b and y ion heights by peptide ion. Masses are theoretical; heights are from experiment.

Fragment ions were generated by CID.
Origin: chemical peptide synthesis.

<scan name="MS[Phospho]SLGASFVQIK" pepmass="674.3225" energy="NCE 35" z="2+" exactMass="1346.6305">
<m_z>260.197 299.046 361.216 386.078 388.255 425.245 481.787 487.324 499.162 525.303 556.184 608.802 627.221 634.392 714.253 721.424 792.461 849.483 960.390 962.567 1049.599 1088.448 1201.532</m_z>
<intensity>14 7 1 3 28 3 3 34 11 5 5 5 16 30 3 100 32 87 2 19 16 8 22</intensity>
<annotation>"y2" "b2" "y6^2" "b3" "y3" "y8^2" "y9^2" "y4" "b4" "y10^2" "b5" "y11^2" "b6" "y5" "b7" "y6" "y7" "y8" "b9" "y9" "y10" "b10" "b11"</annotation>
</scan>

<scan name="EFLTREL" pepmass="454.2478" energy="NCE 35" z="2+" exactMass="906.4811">
<m_z>132.102 259.650 261.145 277.118 316.192 388.701 389.727 390.202 417.246 518.293 631.377 647.351 776.394</m_z>
<intensity>6 11 8 11 35 20 6 5 80 100 35 3 8</intensity>
<annotation>"y1" "y4^2" "y2" "b2" "y5^2" "b6^2" "y6^2" "b3" "y3" "y4" "y5" "b5" "b6"</annotation>
</scan>

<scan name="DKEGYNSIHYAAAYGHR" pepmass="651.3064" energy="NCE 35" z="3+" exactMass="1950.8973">
<m_z>244.129 312.178 337.672 369.199 373.172 430.193 454.211 523.252 532.263 579.794 593.257 603.300 604.273 623.310 639.791 674.337 675.310 680.331 707.299 710.828 745.374 761.863 790.374 792.360 794.332 820.871 854.895 889.400 907.416 908.437 1044.474 1045.496</m_z>
<intensity>5 2 2 9 9 2 3 36 18 3 8 20 14 10 24 25 16 9 1 11 34 5 67 5 2 3 100 8 7 29 4 10</intensity>
<annotation>"b2" "y2" "y6^2" "y3" "b3" "b4" "b8^2" "y9^2" "y4" "y10^2" "b5" "y5" "b10^2" "y11^2" "b11^2" "y6" "b12^2" "y12^2" "b6" "b13^2" "y7" "y13^2" "y14^2" "b14^2" "b7" "b15^2" "y15^2" "b16^2" "b8" "y8" "b9" "y9"</annotation>
</scan>

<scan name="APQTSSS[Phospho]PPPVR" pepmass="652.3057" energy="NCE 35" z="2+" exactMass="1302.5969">
<m_z>297.156 366.676 371.240 398.203 453.708 468.293 485.235 504.232 565.346 568.261 572.267 616.787 732.344 739.266 819.376 836.319 906.408 933.371 1007.456 1030.424 1129.493</m_z>
<intensity>3 2 18 18 3 48 12 4 100 17 3 47 4 4 16 3 14 2 16 5 12</intensity>
<annotation>"b3" "y6^2" "y3" "b4" "y8^2" "y4" "b5" "y9^2" "y5" "y10^2" "b6" "y11^2" "y6" "b7" "y7" "b8" "y8" "b9" "y9" "b10" "b11"</annotation>
</scan>

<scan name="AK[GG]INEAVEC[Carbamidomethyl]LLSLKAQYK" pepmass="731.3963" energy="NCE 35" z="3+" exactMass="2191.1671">
<m_z>271.158 310.176 314.182 371.198 419.245 420.732 427.266 438.235 475.787 485.254 509.272 532.329 541.309 565.269 612.344 621.811 637.367 670.352 676.866 678.353 721.869 741.389 750.451 761.919 778.411 826.440 837.483 840.457 842.459 877.977 883.461 940.003 942.006 950.567 969.500 1023.538 1063.651 1129.531 1223.682 1242.615 1352.724</m_z>
<intensity>11 4 10 2 3 1 13 2 1 1 14 1 3 1 5 2 9 7 15 4 4 4 8 20 1 21 17 5 2 2 47 100 5 10 2 6 2 2 3 3 2</intensity>
<annotation>"b4^2" "y2" "b2" "b6^2" "y7^2" "b7^2" "b3" "y3" "y8^2" "b8^2" "y4" "y9^2" "b4" "b9^2" "y10^2" "b10^2" "y5" "b5" "y11^2" "b11^2" "b12^2" "b6" "y6" "y13^2" "b13^2" "y14^2" "y7" "b7" "b14^2" "b15^2" "y15^2" "y16^2" "b16^2" "y8" "b8" "b17^2" "y9" "b9" "y10" "b10" "y11"</annotation>
</scan>

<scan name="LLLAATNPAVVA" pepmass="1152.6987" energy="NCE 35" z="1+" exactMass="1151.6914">
<m_z>456.282 482.334 570.325 671.372 697.424 742.409 794.477 813.446 865.514 926.531 964.583 1039.615 1063.651</m_z>
<intensity>2 2 2 1 16 2 1 2 8 3 68 2 100</intensity>
<annotation>"y5" "b5" "y6" "y7" "b7" "y8" "b8" "y9" "b9" "y10" "b10" "y11" "b11"</annotation>
</scan>

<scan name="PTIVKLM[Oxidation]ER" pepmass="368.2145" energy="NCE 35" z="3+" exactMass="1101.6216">
<m_z>175.119 199.108 282.644 304.162 312.192 326.723 346.692 396.226 411.260 451.197 452.768 464.762 503.292 539.355 564.281 692.376 791.444</m_z>
<intensity>2 10 4 2 2 2 57 18 2 5 56 1 100 1 8 7 3</intensity>
<annotation>"y1" "b2" "y4^2" "y2" "b3" "b6^2" "y5^2" "y6^2" "b4" "y3" "y7^2" "b8^2" "y8^2" "b5" "y4" "y5" "y6"</annotation>
</scan>

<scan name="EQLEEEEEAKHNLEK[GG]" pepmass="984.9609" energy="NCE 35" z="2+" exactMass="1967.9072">
<m_z>371.193 390.198 477.262 500.235 503.282 606.304 608.272 617.325 629.278 670.826 733.823 735.347 754.384 758.320 799.868 854.887 856.410 882.479 887.363 920.440 953.516 1016.405 1082.559 1087.443 1211.601 1215.538 1340.644 1352.596 1466.639 1469.687 1579.724 1598.729 1708.766 1711.813</m_z>
<intensity>6 19 1 10 25 6 1 32 6 11 5 16 100 12 32 57 62 65 11 35 88 11 42 26 46 5 42 2 28 32 50 18 36 9</intensity>
<annotation>"b3" "y2" "y7^2" "b4" "y3" "y9^2" "b10^2" "y4" "b5" "y10^2" "b12^2" "y11^2" "y5" "b6" "y12^2" "b14^2" "y13^2" "y6" "b7" "y14^2" "y7" "b8" "y8" "b9" "y9" "b10" "y10" "b11" "b12" "y11" "b13" "y12" "b14" "y13"</annotation>
</scan>

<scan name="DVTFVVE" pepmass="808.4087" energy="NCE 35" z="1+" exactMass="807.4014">
<m_z>247.129 316.150 346.197 463.219 493.266 562.287 594.313 661.356</m_z>
<intensity>1 2 2 20 4 99 7 100</intensity>
<annotation>"y2" "b3" "y3" "b4" "y4" "b5" "y5" "b6"</annotation>
</scan>

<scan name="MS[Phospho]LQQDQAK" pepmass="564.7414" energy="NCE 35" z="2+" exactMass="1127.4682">
<m_z>218.150 299.046 346.208 359.180 412.130 415.722 461.235 499.221 540.189 589.294 668.247 717.353 783.274 830.437 911.333 982.370 997.435</m_z>
<intensity>16 19 53 9 8 12 74 21 31 100 20 84 17 39 9 7 15</intensity>
<annotation>"y2" "b2" "y3" "y6^2" "b3" "y7^2" "y4" "y8^2" "b4" "y5" "b5" "y6" "b6" "y7" "b7" "b8" "y8"</annotation>
</scan>

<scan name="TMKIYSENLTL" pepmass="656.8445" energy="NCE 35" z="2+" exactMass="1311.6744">
<m_z>233.150 346.234 361.190 427.210 460.277 474.274 484.231 540.800 589.319 591.297 606.321 637.338 676.351 724.370 839.415 853.412 952.499 967.455 1080.594 1181.587</m_z>
<intensity>25 2 8 3 9 14 5 13 6 100 2 46 17 10 13 18 10 10 59 5</intensity>
<annotation>"y2" "y3" "b3" "b7^2" "y4" "b4" "b8^2" "y9^2" "y5" "b10^2" "y10^2" "b5" "y6" "b6" "y7" "b7" "y8" "b8" "y9" "b10"</annotation>
</scan>

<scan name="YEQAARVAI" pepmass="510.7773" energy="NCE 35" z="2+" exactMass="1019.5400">
<m_z>203.139 265.176 293.113 302.207 360.177 364.724 409.711 421.172 429.246 445.230 458.309 492.209 529.346 563.246 600.383 719.347 728.441 818.416 857.484 889.453</m_z>
<intensity>11 27 38 4 4 17 26 21 3 100 17 19 30 8 44 21 74 29 2 25</intensity>
<annotation>"y2" "y5^2" "b2" "y3" "b6^2" "y7^2" "b7^2" "b3" "y8^2" "b8^2" "y4" "b4" "y5" "b5" "y6" "b6" "y7" "b7" "y8" "b8"</annotation>
</scan>